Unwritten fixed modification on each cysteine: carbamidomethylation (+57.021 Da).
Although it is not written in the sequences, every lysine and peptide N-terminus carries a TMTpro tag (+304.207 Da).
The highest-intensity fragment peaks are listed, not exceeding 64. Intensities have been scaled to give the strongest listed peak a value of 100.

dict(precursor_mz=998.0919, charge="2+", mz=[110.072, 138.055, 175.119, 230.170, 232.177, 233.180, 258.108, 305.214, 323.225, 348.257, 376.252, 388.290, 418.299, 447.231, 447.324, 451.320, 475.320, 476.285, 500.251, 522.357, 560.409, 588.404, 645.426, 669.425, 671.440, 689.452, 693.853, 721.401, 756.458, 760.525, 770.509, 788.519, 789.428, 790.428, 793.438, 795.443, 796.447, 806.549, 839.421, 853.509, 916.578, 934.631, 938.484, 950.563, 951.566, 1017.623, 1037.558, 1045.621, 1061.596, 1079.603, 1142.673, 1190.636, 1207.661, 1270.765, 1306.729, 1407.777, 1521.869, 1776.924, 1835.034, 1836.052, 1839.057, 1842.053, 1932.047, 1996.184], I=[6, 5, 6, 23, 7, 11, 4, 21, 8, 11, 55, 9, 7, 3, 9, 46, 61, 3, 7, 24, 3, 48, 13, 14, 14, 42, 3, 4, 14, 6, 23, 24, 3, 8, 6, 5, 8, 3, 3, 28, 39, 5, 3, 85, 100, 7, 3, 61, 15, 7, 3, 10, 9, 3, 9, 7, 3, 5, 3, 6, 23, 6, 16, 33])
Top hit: AVLTVQEPPSFAK
Confidence: 99%
Lower-ranked matches: none found
Molecular formula: C80[13C]14H153N17[15N]4O25
Calculated monoisotopic mass: 1994.1698 Da
Intensity explained: 76%
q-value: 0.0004
Source protein: Titin (TTN, A0A9F5JAJ5)
Residues: 2253-2265
Protein's organism: Python bivittatus
Order not fixed by the main ion series: none
Explained peaks:
m/z 951.566: y6 isotope
m/z 950.563: y6
m/z 475.320: b2
m/z 1045.621: b7
m/z 376.252: b1
m/z 588.404: b3
m/z 451.320: y1
m/z 689.452: b4
m/z 916.578: b6
m/z 853.509: y5
m/z 788.519: b5
m/z 522.357: y2
m/z 770.509: b5-H2O
m/z 305.214: tag ion
m/z 1061.596: y7-H2O
m/z 756.458: y4
m/z 669.425: y3
m/z 671.440: b4-H2O
m/z 348.257: a1
m/z 1190.636: y8-NH3
m/z 447.324: a2
m/z 1207.661: y8
m/z 1306.729: y9
m/z 1079.603: y7
m/z 1407.777: y10
m/z 1017.623: a7
m/z 500.251: PPSFA internal
m/z 760.525: a5
m/z 258.108: QE internal
m/z 1142.673: b8
m/z 560.409: a3

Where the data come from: The analysed material came from Python bivittatus. Experimental condition: material: heart ventricle tissue; mixed: pooled feeding timepoints (TMT multiplex). Protease: trypsin. Spectrometer: Q Exactive HF-X. Charge deconvolution was applied to those fragments whose charge was readable.